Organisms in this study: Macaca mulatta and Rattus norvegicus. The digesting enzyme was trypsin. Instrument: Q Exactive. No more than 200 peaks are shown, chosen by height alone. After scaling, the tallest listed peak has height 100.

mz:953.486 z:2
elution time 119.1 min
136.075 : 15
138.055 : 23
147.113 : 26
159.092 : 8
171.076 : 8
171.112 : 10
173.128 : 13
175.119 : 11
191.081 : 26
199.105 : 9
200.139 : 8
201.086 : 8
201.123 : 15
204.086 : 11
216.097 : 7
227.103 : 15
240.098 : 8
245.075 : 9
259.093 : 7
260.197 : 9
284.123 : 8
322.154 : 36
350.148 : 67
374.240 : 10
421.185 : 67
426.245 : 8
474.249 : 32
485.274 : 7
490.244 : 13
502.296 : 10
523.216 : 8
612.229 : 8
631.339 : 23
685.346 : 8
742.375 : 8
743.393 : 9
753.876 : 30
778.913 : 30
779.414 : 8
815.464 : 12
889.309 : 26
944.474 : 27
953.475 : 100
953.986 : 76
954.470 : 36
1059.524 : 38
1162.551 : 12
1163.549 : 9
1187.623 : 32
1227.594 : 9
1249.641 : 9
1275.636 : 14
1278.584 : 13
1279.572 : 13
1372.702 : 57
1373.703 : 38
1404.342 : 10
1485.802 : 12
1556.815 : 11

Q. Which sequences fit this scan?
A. YWALGQKDEALEQNIK, probability 0.99

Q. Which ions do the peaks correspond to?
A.
- 136.08: Imm-Y
- 147.11: y1
- 159.09: Imm-W
- 171.11: int LG
- 201.09: int EA
- 245.08: int DE
- 260.20: y2
- 322.15: a2
- 350.15: b2
- 374.24: y3
- 421.19: b3
- 485.27: y4-NH3
- 502.30: y4
- 631.34: y5
- 743.39: y13++
- 778.91: y14++
- 779.41: y14++ isotope
- 815.46: y7
- 944.47: parent-H2O++
- 1059.52: y9
- 1162.55: b10
- 1163.55: b10 isotope
- 1187.62: y10
- 1275.64: b11
- 1372.70: y12
- 1373.70: y12 isotope
- 1485.80: y13
- 1556.82: y14

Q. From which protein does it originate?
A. Microtubule associated protein 1A (MAP1A, F6VXP6, Macaca mulatta), residues 1742 to 1757; number of other genes with the same peptide: 1.

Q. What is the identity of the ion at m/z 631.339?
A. The m/z 631.339 peak is y5, meaning the last 5 residues (EQNIK), charge 1+.

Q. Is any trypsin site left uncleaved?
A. The count is 1, after K7.